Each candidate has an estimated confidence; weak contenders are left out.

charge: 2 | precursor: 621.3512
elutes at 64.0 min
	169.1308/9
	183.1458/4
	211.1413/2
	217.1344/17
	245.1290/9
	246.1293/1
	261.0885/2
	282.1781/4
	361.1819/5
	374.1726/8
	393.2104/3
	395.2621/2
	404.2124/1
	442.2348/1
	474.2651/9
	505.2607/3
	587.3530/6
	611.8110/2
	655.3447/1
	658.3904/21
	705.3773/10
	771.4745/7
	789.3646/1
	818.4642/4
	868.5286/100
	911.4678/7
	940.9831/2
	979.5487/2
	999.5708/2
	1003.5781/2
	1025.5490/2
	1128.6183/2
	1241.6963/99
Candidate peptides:
1. LMEPIALIGER	confident, 99%
Chemical formula: C55H96N14O16S
Precursor error: +2.3 ppm
Matched intensity: 83%
Bond coverage: 8 of 10
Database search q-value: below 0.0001
Protein match: Small ribosomal subunit protein uS9 (rps9, A0A1N5VQZ2)
Protein's organism: Cuniculiplasma divulgatum
Neutral mass: 1240.688 Da
Matched peaks: 361.1819 y3, 474.2651 y4, 587.3530 y5, 658.3904 y6, 771.4745 y7, 868.5286 y8, 1128.6183 y10, 245.1290 b2, 374.1726 b3, 655.3447 b6, 979.5487 y9-H2O, 217.1344 a2, 1241.6963 precursor, 261.0885 internal ME, 395.2621 internal PIAL

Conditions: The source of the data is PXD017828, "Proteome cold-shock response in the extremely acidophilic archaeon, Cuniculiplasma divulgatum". The sample derives from Cuniculiplasma divulgatum. Cells bead-beaten in ammonium bicarbonate with protease inhibitors; RapiGest denaturation, DTT/iodoacetamide, overnight trypsin digestion; glycophosphorylase B standard spiked; nanoACQUITY UPLC with SYNAPT G2-Si label-free quantification. Conditions of this sample: strain: S5 (JCM 30642T); material: cells; medium: modified DSMZ medium 88. Protein cleavage by trypsin.